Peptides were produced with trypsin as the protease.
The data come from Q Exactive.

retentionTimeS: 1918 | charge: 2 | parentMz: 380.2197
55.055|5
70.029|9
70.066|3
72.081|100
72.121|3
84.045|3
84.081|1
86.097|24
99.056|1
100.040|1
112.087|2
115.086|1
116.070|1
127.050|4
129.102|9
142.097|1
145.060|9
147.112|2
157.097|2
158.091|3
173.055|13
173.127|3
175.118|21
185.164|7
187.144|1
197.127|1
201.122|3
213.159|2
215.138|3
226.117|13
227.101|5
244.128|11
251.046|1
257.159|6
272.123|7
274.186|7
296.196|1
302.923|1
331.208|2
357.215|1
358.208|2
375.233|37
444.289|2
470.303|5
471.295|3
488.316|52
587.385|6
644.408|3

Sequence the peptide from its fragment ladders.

The uncharged mass of the precursor at m/z 380.2197 (2+) is 758.425 Da.

y fragments, read from the C-terminus, starting with one water and one proton (19.018):
y1 175.118: +156.100 = R
y2 274.186: +99.068 = V
y3 375.233: +101.047 = T
y4 488.316: +113.083 = L/I
y5 587.385: +99.069 = V
y6 644.408: +57.023 = G
What remains between the final y ion and the whole peptide (MH+)? 115.02 = perhaps D

Starting from a proton (1.007), the b series reads from the N-terminus:
b2 173.055: +172.048 = possibly D + G
b3 272.123: +99.068 = V

Sequence with mass gaps: <115.02>GVLTVR. I and L are not distinguished.

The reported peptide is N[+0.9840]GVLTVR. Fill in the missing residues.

115.02 Da is N[+0.9840], whose residues add up to 115.027.
Total: 758.429 Da calculated, 758.425 Da from the precursor.

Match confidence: secure, 99%
Fragment annotation:
| m/z | ion |
|---|---|
| 72.081 | V immonium |
| 86.097 | L/I immonium |
| 112.087 | R-NH3 immonium |
| 129.102 | int GV-CO |
| 145.060 | a2 |
| 157.097 | int GV |
| 158.091 | y1-NH3 |
| 173.055 | b2 |
| 173.127 | int TV-CO |
| 175.118 | y1 |
| 185.164 | int VL-CO |
| 187.144 | int LT-CO |
| 197.127 | int LT-H2O |
| 201.122 | int TV |
| 213.159 | int VL |
| 215.138 | int LT |
| 244.128 | a3 |
| 257.159 | y2-NH3 |
| 272.123 | b3 |
| 274.186 | y2 |
| 358.208 | y3-NH3 |
| 375.233 | y3 |
| 470.303 | y4-H2O |
| 471.295 | y4-NH3 |
| 488.316 | y4 |
| 587.385 | y5 |
| 644.408 | y6 |